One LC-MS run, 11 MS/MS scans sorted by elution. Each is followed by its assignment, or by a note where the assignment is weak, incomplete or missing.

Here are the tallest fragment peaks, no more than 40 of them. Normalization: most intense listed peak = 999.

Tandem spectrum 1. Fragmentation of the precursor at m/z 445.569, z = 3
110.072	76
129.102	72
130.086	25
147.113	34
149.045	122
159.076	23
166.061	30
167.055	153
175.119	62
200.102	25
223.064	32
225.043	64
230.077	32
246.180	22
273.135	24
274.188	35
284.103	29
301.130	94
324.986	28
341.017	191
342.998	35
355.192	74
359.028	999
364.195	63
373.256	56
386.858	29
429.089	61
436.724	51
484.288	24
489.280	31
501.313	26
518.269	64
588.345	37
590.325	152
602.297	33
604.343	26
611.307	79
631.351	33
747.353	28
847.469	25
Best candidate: IHRD[-18.0106]GGESQVVR [25%]; or IHRDGGE[-18.0106]SQVVR [10%]
Assigned peaks, taking the likeliest candidate: {"H immonium": 110.072, "y1": 175.119, "y2": 274.188, "y3": 373.256, "y4-NH3": 484.288, "y4": 501.313, "y5": 588.345, "y11-H2O(2+)": 602.297, "y11(2+)": 611.307, "b7": 747.353}

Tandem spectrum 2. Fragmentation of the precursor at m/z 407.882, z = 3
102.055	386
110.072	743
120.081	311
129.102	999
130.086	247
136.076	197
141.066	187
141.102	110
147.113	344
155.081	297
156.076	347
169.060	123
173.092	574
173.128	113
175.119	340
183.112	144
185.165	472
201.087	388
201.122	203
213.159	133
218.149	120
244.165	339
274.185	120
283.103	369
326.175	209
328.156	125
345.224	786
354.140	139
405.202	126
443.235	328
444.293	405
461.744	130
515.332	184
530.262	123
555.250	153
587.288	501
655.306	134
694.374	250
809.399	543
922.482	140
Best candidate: AEVLDSTK[+57.0215]SSK [70%]
Assigned peaks: {"E immonium": 102.055, "y1-H2O": 129.102, "y1-NH3": 130.086, "y1": 147.113, "a2": 173.092, "b2": 201.087, "y7(2+)": 405.202, "y8(2+)": 461.744, "y6": 694.374, "y7": 809.399, "y8": 922.482}

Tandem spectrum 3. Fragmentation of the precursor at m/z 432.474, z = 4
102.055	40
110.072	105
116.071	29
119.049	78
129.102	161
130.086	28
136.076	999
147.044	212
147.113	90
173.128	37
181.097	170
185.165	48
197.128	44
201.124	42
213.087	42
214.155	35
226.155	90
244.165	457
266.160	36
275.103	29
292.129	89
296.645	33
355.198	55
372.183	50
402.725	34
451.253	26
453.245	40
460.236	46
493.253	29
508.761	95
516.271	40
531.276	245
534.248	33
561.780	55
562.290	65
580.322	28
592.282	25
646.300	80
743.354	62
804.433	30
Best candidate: YQLSIHKNPN[+0.9840]ASEPK [99%]
Theoretical neutral mass: 1725.8686 Da | Cleavages seen: 9 of 14 | Residues whose order the peaks leave open: Y1-Q2, L3-I5, K7-N8, S12-E13
Assigned peaks: {"E immonium": 102.055, "H immonium": 110.072, "y1-H2O": 129.102, "y1-NH3": 130.086, "Y immonium": 136.076, "y1": 147.113, "int. LS-CO": 173.128, "int. LS": 201.124, "int. PN[+0.9840]": 213.087, "y2-H2O": 226.155, "y2": 244.165, "int. HK": 266.160, "b2-NH3": 275.103, "b2": 292.129, "y3-H2O": 355.198, "y7(2+)": 372.183, "y4": 460.236, "y9(2+)": 493.253, "y5": 531.276, "y10(2+)": 561.780, "y6": 646.300, "y7": 743.354}

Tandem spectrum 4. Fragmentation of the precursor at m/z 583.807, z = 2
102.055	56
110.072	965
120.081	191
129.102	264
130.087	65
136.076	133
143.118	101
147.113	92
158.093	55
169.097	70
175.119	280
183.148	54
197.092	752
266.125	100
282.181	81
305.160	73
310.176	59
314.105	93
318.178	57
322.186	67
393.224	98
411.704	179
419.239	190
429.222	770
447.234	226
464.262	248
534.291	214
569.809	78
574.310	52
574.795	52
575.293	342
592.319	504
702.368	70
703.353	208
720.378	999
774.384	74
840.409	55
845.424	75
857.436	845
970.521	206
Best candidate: [+27.9949]-APLHQQAAFR [90%]
Theoretical neutral mass: 1165.5992 Da | Cleavages seen: 9 of 9 | Residues whose order the peaks leave open: none
Assigned peaks: {"H immonium": 110.072, "F immonium": 120.081, "y1-NH3": 158.093, "a2": 169.097, "y1": 175.119, "b2": 197.092, "int. HQ": 266.125, "a3": 282.181, "y2-NH3": 305.160, "b3": 310.176, "y2": 322.186, "y3": 393.224, "a4": 419.239, "y7(2+)": 429.222, "b4": 447.234, "y4": 464.262, "y9(2+)": 534.291, "precursor-H2O(2+)": 574.795, "b5": 575.293, "y5": 592.319, "b6": 703.353, "y6": 720.378, "b7": 774.384, "y7-NH3": 840.409, "b8": 845.424, "y7": 857.436, "y8": 970.521}

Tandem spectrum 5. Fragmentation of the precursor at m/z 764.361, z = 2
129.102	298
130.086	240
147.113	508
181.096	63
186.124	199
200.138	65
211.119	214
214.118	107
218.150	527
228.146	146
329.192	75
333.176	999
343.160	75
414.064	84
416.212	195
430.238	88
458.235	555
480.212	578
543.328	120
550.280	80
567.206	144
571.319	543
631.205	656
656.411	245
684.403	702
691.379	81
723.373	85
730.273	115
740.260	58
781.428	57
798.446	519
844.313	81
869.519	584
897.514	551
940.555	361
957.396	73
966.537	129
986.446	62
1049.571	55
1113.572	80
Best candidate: ARTELLNVC[+47.9847]M[+15.9949]DAK [90%]
Theoretical neutral mass: 1526.7069 Da | Cleavages seen: 11 of 12 | Residues whose order the peaks leave open: A1-R2
Assigned peaks: {"y1-H2O": 129.102, "y1-NH3": 130.086, "y1": 147.113, "int. NV-CO": 186.124, "y2-H2O": 200.138, "b2-NH3": 211.119, "int. NV": 214.118, "y2": 218.150, "b2": 228.146, "b3": 329.192, "y3": 333.176, "int. C[+47.9847]M[+15.9949]D": 414.064, "y4-CH4SO": 416.212, "a4": 430.238, "b4": 458.235, "y4": 480.212, "a5": 543.328, "y5-CH4SO": 567.206, "b5": 571.319, "y5": 631.205, "a6": 656.411, "b6": 684.403, "y6": 730.273, "b7": 798.446, "y7": 844.313, "a8": 869.519, "b8": 897.514, "y8": 957.396}

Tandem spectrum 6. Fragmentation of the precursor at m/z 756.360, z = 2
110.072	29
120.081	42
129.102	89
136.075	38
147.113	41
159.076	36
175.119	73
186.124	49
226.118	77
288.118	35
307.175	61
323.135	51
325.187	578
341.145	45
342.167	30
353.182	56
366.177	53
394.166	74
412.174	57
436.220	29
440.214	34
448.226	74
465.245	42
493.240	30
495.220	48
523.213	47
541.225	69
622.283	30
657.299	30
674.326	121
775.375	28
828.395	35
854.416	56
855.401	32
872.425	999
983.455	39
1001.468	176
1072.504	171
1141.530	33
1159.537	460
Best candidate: VD[-18.0106]GVSAEPTPESWR [85%]
Theoretical neutral mass: 1510.7052 Da | Cleavages seen: 8 of 13 | Residues whose order the peaks leave open: V1-V4, P10-E11, S12-W13
Assigned peaks: {"int. SA": 159.076, "y1": 175.119, "a3": 226.118, "int. SAE": 288.118, "a4": 325.187, "int. D[-18.0106]GVS": 341.145, "b4": 353.182, "b5": 440.214, "y3": 448.226, "b6-H2O": 493.240, "b7-H2O": 622.283, "y5-NH3": 657.299, "y5": 674.326, "y6": 775.375, "y7-H2O": 854.416, "y7-NH3": 855.401, "y7": 872.425, "y8-H2O": 983.455, "y8": 1001.468, "y9": 1072.504, "y10-H2O": 1141.530, "y10": 1159.537}

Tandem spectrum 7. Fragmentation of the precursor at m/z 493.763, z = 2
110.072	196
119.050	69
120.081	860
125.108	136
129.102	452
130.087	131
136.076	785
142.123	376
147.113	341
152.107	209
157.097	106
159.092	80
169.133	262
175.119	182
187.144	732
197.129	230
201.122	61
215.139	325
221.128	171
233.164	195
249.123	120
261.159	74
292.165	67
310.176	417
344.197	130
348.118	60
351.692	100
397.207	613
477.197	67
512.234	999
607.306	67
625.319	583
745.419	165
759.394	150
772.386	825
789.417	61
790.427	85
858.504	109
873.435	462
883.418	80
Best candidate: LTFLN[+0.9840]SYK [99%]
Theoretical neutral mass: 985.5120 Da | Cleavages seen: 7 of 7 | Residues whose order the peaks leave open: none
Assigned peaks: {"F immonium": 120.081, "y1-H2O": 129.102, "y1-NH3": 130.087, "Y immonium": 136.076, "y1": 147.113, "a2": 187.144, "b2-H2O": 197.129, "b2": 215.139, "int. TF-CO": 221.128, "int. FL-CO": 233.164, "int. TF": 249.123, "int. FL": 261.159, "y2-H2O": 292.165, "y2": 310.176, "b3-H2O": 344.197, "y3": 397.207, "y4": 512.234, "y5-H2O": 607.306, "y5": 625.319, "y6": 772.386, "y7": 873.435}

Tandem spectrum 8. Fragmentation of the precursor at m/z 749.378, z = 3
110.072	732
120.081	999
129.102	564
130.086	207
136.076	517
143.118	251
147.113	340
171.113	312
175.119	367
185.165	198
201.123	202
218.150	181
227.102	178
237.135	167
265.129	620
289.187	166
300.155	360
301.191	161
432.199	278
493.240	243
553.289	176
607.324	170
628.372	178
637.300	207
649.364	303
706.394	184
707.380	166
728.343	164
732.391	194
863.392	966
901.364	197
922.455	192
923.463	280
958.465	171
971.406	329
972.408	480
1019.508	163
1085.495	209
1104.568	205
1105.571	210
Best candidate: [+27.9949]-VHLDIQVGEHANNYPEIAAK [40%]
Assigned peaks: {"H immonium": 110.072, "y1-H2O": 129.102, "y1-NH3": 130.086, "Y immonium": 136.076, "y1": 147.113, "y2-NH3": 201.123, "y2": 218.150, "a2": 237.135, "b2": 265.129, "y3": 289.187, "b4": 493.240, "y6": 628.372, "b9": 1019.508}

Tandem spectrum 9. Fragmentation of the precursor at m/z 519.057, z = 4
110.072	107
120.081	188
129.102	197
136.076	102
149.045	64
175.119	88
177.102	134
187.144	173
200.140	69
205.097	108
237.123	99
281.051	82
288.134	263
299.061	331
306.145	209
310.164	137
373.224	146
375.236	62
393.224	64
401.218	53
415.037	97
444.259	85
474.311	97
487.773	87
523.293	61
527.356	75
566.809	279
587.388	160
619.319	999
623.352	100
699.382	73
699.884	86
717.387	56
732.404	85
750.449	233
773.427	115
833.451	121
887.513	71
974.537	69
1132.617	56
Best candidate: AKILTISTLSASHYIVISR [99%]
Theoretical neutral mass: 2072.1994 Da | Cleavages seen: 12 of 18 | Residues whose order the peaks leave open: A1-K2, I3-T5, S7-T8, I15-V16, I17-S18
Assigned peaks: {"H immonium": 110.072, "Y immonium": 136.076, "y1": 175.119, "b2": 200.140, "y3": 375.236, "y7(2+)": 444.259, "y8(2+)": 487.773, "y9(2+)": 523.293, "b5": 527.356, "y10(2+)": 566.809, "y5": 587.388, "y11(2+)": 623.352, "y13(2+)": 717.387, "y6": 750.449, "y7": 887.513, "y8": 974.537, "y10": 1132.617}

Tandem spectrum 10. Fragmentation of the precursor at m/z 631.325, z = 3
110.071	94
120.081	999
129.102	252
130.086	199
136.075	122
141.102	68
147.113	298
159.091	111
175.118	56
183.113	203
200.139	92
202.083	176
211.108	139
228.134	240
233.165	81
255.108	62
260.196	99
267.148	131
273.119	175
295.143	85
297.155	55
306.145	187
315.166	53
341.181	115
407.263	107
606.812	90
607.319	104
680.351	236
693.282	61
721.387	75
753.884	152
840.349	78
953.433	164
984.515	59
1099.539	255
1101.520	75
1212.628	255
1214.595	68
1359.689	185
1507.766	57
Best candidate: INSAFFLDD[-18.0106]HTLEFLK [35%]; or INSAFFLDDHT[-18.0106]LEFLK [30%]; or INSAFFLDDHTLE[-18.0106]FLK [15%]
Assigned peaks, taking the likeliest candidate: {"H immonium": 110.071, "F immonium": 120.081, "y1-H2O": 129.102, "y1-NH3": 130.086, "y1": 147.113, "a2": 200.139, "int. NS": 202.083, "b2-NH3": 211.108, "b2": 228.134, "int. NSA-H2O": 255.108, "y2": 260.196, "int. FF-CO": 267.148, "int. NSA": 273.119, "int. FF": 295.143, "b3-H2O": 297.155, "int. SAF": 306.145, "b3": 315.166, "y3": 407.263, "y10(2+)": 606.812, "y10(2+) isotope": 607.319, "y12(2+)": 753.884, "y8": 984.515, "y9": 1099.539, "y10": 1212.628, "y11": 1359.689}

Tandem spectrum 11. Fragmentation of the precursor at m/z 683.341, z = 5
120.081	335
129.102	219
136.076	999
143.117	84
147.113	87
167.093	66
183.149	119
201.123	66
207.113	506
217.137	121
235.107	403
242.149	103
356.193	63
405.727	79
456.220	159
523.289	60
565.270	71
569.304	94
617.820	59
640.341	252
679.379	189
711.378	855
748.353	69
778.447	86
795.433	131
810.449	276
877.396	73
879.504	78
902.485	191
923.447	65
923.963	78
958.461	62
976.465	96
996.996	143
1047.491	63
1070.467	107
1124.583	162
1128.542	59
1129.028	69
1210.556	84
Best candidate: YAVEDFKEIDPIFGTMKDFENLVAAIH[+57.0215]DK [30%]; or YAVEDFKEIDPIFGTMKDFENLVAAIHD[+57.0215]K [5%]
Assigned peaks, taking the likeliest candidate: {"F immonium": 120.081, "y1-H2O": 129.102, "Y immonium": 136.076, "y1": 147.113, "a2": 207.113, "b2": 235.107, "int. VAA": 242.149, "y6(2+)": 356.193, "y7(2+)": 405.727, "y3": 456.220, "y4": 569.304, "y5": 640.341, "y6": 711.378, "y7": 810.449, "y17(2+)": 996.996, "b10": 1210.556}

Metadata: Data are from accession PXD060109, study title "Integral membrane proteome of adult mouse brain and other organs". Sample: Mus musculus. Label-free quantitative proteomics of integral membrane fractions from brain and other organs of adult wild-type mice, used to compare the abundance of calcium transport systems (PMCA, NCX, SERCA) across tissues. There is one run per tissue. The sample: genotype: wild type; material: kidney; extract: integral membrane fraction (carbonate-extracted); time: adult. The digesting enzyme was trypsin.